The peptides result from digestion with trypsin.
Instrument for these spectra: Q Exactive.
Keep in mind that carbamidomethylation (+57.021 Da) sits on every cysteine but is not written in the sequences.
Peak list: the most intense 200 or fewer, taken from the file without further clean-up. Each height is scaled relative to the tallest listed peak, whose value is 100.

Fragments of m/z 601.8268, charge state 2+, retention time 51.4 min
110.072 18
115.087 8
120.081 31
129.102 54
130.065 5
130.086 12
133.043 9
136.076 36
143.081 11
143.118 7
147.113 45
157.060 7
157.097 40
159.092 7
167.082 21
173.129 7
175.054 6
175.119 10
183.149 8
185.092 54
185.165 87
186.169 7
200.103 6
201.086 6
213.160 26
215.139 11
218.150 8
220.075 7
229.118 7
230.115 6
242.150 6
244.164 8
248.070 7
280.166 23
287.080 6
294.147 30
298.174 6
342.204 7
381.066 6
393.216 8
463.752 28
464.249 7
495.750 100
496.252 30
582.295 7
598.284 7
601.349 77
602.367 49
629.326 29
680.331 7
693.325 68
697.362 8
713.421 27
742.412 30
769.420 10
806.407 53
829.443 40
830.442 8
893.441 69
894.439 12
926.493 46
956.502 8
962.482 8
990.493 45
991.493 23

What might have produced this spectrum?
VLPSIGNEVM[+15.9949]K (confidence 99%)

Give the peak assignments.
m/z 495.75: y9++
m/z 185.17: a2
m/z 893.44: y8
m/z 693.33: y6
m/z 129.10: y1-H2O
m/z 185.09: int PS
m/z 806.41: y7
m/z 926.49: y9-CH4SO
m/z 147.11: y1
m/z 990.49: y9
m/z 829.44: y8-CH4SO
m/z 157.10: int PS-CO
m/z 496.25: y9++ isotope
m/z 742.41: y7-CH4SO
m/z 294.15: y2
m/z 629.33: y6-CH4SO
m/z 463.75: y9-CH4SO++
m/z 213.16: b2
m/z 991.49: y9 isotope
m/z 280.17: int LPS-H2O
m/z 167.08: int PS-H2O
m/z 130.09: y1-NH3
m/z 894.44: y8 isotope
m/z 830.44: y8-CH4SO isotope
m/z 393.22: y3
m/z 598.28: int PSIGNE
m/z 186.17: a2 isotope
m/z 464.25: y9-CH4SO++ isotope
m/z 229.12: int EV
m/z 298.17: int LPS

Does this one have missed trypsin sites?
No site was missed.